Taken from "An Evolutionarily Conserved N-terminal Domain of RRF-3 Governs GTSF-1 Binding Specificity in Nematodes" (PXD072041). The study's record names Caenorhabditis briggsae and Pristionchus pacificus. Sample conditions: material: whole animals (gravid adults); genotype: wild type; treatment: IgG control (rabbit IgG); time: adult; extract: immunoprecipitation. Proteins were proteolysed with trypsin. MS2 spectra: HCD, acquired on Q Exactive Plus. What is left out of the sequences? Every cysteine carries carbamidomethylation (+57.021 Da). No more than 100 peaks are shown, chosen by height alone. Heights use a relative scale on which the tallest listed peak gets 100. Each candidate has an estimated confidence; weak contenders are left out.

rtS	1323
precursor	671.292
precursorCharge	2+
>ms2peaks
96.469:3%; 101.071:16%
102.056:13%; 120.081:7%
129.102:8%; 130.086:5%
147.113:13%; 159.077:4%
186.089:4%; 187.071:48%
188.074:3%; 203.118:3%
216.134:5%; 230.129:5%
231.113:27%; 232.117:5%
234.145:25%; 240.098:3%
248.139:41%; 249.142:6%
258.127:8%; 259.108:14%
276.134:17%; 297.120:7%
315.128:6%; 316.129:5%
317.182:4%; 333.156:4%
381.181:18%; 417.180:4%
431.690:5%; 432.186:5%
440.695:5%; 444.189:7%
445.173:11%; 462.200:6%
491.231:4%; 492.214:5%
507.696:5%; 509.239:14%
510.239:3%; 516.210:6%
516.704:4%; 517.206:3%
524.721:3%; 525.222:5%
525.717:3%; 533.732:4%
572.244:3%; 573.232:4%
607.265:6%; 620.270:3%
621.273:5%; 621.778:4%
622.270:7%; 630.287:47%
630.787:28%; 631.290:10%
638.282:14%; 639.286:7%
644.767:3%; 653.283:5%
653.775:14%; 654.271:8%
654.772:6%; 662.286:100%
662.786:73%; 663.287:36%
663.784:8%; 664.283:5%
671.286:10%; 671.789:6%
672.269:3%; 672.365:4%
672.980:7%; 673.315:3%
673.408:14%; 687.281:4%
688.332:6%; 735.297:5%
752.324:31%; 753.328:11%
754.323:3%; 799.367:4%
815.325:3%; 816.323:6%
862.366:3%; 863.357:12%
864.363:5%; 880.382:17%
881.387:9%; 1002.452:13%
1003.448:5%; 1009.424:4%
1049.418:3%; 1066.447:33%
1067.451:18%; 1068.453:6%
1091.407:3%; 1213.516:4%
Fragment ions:
| m/z | ion |
|---|---|
| 147.11 | y1 |
| 234.15 | y2 |
| 381.18 | y3 |
| 509.24 | y4 |
| 638.28 | y5 |
| 752.32 | y6 |
| 880.38 | y7 |
| 440.70 | y7^2 |
| 1009.42 | y8 |
| 1066.45 | y9 |
| 533.73 | y9^2 |
| 1213.52 | y10 |
| 607.27 | y10^2 |
| 276.13 | b2 |
| 333.16 | b3 |
| 462.20 | b4 |
| 129.10 | y1-H2O |
| 130.09 | y1-NH3 |
| 216.13 | y2-H2O |
| 317.18 | y3-CH4SO |
| 491.23 | y4-H2O |
| 492.21 | y4-NH3 |
| 620.27 | y5-H2O |
| 735.30 | y6-NH3 |
| 862.37 | y7-H2O |
| 863.36 | y7-NH3 |
| 431.69 | y7-H2O^2 |
| 432.19 | y7-NH3^2 |
| 1002.45 | y9-CH4SO |
| 1049.42 | y9-NH3 |
| 524.72 | y9-H2O^2 |
| 258.13 | b2-H2O |
| 259.11 | b2-NH3 |
| 444.19 | b4-H2O |
| 445.17 | b4-NH3 |
| 572.24 | b5-H2O |
| 573.23 | b5-NH3 |
| 815.33 | b7-H2O |
| 816.32 | b7-NH3 |
| 1091.41 | b9-NH3 |
| 101.07 | a1 |
| 248.14 | a2 |
| 662.29 | precursor-H2O^2 |
| 671.29 | precursor^2 |
| 159.08 | internal GE-CO |
| 187.07 | internal GE |
| 297.12 | internal GEQ-H2O |
| 315.13 | internal GEQ |
| 102.06 | imm E |
| 120.08 | imm F |
| 188.07 | internal GE iso1 |
| 249.14 | a2 iso1 |
| 510.24 | y4 iso1 |
| 639.29 | y5 iso1 |
| 662.79 | precursor-H2O^2 iso1 |
| 663.29 | precursor-H2O^2 iso2 |
| 663.78 | precursor-H2O^2 iso3 |
| 671.79 | precursor^2 iso1 |
| 753.33 | y6 iso1 |
| 864.36 | y7-NH3 iso1 |
| 881.39 | y7 iso1 |
| 1003.45 | y9-CH4SO iso1 |
| 1067.45 | y9 iso1 |
| 1068.45 | y9 iso2 |
Likeliest peptide: QFGEQNEQM[Oxidation]SK
How sure: 99%
Alternative assignments: none
Mods: oxidation on M9; Formula: C54H84N16O22S; Calculated mass: 1340.5667 Da; Intensity explained: 75%; Species: Pristionchus pacificus; Measured neutral mass: 1340.569 Da